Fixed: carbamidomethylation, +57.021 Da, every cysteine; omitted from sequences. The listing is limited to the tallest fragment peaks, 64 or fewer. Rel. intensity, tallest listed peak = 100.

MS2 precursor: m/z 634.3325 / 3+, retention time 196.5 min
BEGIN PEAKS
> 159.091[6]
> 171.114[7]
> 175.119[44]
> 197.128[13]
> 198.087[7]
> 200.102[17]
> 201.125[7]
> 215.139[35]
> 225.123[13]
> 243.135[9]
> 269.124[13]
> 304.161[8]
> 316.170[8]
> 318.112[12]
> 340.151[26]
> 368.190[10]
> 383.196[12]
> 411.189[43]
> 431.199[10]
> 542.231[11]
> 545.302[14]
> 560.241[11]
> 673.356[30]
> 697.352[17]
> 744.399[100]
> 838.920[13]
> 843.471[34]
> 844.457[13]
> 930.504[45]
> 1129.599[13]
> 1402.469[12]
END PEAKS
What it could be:
#1 ELDAMLVAQSVAQQLER (confidence 0.99)
Modifications: none
Molecular formula: C80H137N23O28S
Calculated mass: 1899.9724 Da
Residues the ladder does not order: E1-L2, D3-M5, L6-V7, A8-Q9, Q14-L15
Identified fragments: 744.40 = y6, 930.50 = y8, 175.12 = y1, 411.19 = b4-18, 215.14 = a2, 843.47 = y7, 673.36 = y5, 340.15 = b3-18, 200.10 = int(AQ), 545.30 = y4, 1129.60 = y10, 225.12 = b2-18, 318.11 = int(DAM), 542.23 = b5-18, 560.24 = b5, 431.20 = int(LDAM), 243.14 = b2, 316.17 = int(AML), 304.16 = y2, 171.11 = int(VA)

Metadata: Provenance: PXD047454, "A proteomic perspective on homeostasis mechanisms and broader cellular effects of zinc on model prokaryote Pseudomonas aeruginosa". The sample is from Pseudomonas aeruginosa PAO1. The sample: material: cells; medium: M9 minimal medium; time: 16 h (mid-log phase). Enzyme: trypsin. Instrument of acquisition: Q Exactive.